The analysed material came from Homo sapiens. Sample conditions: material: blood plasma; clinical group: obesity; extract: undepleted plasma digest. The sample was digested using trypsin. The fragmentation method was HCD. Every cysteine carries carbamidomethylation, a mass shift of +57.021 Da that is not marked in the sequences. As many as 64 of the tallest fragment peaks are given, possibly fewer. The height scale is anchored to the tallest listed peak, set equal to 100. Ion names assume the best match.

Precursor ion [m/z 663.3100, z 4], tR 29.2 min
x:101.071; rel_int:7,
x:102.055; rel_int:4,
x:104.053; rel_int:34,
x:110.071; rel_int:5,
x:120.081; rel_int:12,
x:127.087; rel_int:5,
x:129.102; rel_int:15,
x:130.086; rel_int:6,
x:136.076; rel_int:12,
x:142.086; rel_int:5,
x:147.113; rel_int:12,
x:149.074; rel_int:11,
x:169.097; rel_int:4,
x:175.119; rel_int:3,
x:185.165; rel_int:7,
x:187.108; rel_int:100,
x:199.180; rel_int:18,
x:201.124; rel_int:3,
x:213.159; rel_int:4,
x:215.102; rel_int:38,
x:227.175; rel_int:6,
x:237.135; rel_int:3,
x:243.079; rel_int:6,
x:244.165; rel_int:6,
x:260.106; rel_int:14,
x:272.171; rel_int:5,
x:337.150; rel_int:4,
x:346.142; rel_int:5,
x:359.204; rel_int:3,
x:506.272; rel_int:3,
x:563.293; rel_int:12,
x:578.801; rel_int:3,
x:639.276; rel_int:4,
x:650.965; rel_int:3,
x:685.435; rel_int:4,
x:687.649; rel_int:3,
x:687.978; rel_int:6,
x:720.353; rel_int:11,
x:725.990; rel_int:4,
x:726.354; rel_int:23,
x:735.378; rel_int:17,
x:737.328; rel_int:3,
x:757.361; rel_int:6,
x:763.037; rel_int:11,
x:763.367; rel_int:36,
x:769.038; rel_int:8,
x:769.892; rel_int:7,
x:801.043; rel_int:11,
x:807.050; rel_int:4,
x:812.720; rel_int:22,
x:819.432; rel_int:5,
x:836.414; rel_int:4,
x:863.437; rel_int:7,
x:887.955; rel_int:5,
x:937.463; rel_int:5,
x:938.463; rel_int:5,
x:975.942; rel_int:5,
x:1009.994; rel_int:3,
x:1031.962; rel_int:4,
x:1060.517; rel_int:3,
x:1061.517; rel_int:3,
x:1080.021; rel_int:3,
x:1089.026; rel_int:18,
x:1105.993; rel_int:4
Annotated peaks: y1 +K (147.113); y12²⁺ (720.353); y13²⁺ +V (769.892); y14²⁺ +V (819.432); y15²⁺ +H (887.955); y17²⁺ +DE (1009.994); y18²⁺ +T (1060.517); y19²⁺ +G (1089.026); y19³⁺ (726.354); y20³⁺ +Q (769.038); y21³⁺ +M (812.720); b2 +DV (215.102); b3 +M (346.142); y1-H2O (129.102); y1-NH3 (130.086); y19-H2O²⁺ (1080.021); a2 (187.108); internal HV (237.135); internal MQ (260.106); imm Q (101.071); imm E (102.055); imm M (104.053); imm H (110.071)
Call: DVMQGTDEHVVCKVQHPN[Deamidated]GNKEK
ID confidence: low, 55%
Competing matches: DVMQGTDEHVVCKVQHPNGN[Deamidated]KEK, very low, 20%; DVMQGTDEHVVCKVQ[Deamidated]HPNGNKEK, very low, 15%
Protein match: Immunoglobulin heavy constant mu (IGHM, P01871)
Organism: Homo sapiens